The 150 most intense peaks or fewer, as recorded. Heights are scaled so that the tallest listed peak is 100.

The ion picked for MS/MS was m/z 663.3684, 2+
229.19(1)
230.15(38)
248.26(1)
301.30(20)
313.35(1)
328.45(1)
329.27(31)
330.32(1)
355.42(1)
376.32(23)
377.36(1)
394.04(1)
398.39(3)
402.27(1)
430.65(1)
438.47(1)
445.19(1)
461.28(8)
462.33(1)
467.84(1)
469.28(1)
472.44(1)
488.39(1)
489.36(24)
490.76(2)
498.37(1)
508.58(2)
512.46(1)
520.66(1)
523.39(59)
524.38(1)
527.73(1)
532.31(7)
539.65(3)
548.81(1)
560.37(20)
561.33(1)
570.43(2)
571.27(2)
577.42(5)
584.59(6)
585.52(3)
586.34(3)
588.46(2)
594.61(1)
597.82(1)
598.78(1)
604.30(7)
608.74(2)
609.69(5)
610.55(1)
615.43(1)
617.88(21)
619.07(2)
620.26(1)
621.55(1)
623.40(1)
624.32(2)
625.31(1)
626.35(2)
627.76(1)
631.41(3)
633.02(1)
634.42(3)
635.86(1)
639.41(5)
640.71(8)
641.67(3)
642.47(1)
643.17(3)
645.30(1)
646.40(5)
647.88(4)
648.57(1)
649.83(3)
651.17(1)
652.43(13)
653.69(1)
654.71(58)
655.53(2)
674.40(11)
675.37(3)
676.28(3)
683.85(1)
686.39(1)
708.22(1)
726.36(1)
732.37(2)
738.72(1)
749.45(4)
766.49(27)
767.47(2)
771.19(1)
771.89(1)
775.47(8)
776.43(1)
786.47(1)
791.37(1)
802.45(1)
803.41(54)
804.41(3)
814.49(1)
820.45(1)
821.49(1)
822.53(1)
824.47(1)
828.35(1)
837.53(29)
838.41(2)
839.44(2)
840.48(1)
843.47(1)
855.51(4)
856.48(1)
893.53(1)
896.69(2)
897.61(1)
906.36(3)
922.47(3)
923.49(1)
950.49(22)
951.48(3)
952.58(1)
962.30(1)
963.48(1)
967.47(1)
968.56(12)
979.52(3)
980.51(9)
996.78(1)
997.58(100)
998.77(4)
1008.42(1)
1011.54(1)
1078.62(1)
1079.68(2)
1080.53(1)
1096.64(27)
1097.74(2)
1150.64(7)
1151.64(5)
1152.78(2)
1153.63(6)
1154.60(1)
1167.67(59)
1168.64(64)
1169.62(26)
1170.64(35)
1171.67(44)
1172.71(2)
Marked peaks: 376.32 -> y1, 523.39 -> y2, 652.43 -> y3, 766.49 -> y4, 837.53 -> y5, 997.58 -> y6, 329.27 -> b1, 489.36 -> b2, 560.37 -> b3, 674.40 -> b4, 803.41 -> b5, 950.49 -> b6, 634.42 -> y3-18, 749.45 -> y4-17, 979.52 -> y6-18, 980.51 -> y6-17, 301.30 -> a1, 461.28 -> a2, 532.31 -> a3, 646.40 -> a4, 775.47 -> a5, 922.47 -> a6, 654.71 -> precursor-18(2+), 377.36 -> y1 M+1, 524.38 -> y2 M+1, 561.33 -> b3 M+1, 675.37 -> b4 M+1, 767.47 -> y4 M+1, 804.41 -> b5 M+1, 838.41 -> y5 M+1, 951.48 -> b6 M+1, 998.77 -> y6 M+1
Peptide matches:
* (+229.16)-VC(+57.02)ANEFK(+229.16), 99%
PTMs: a TMT 6/10/11-plex tag on the N-terminus, carbamidomethylation on C2 and a TMT 6/10/11-plex tag on K7; Molecular formula: C53[13C]8H98N12[15N]2O16S; Theoretical neutral mass: 1324.7215 Da; Mass error: +0.6 ppm; Intensity explained: 52%; Backbone bonds with an ion: 6 of 6; Protein match: General transcription factor 3C polypeptide 1 (GTF3C1, Q12789); Taxon: Homo sapiens; Residues the ladder does not order: none

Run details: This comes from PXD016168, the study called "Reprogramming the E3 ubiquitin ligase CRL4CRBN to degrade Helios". The specimen is from Homo sapiens. The sample: run type: fraction series; strain: Jurkat; material: cells; health: T-cell acute lymphoblastic leukemia cell line; time: 4 hours; tmt channels: vehicle (DMSO) x3, ALV1 1 µM, ALV2 1 µM; fraction: 24. Enzyme used for proteolysis: trypsin. Spectra were acquired by CID fragmentation; the instrument was Orbitrap Fusion Lumos. MS2 resolution: low (0.5 m/z tolerance).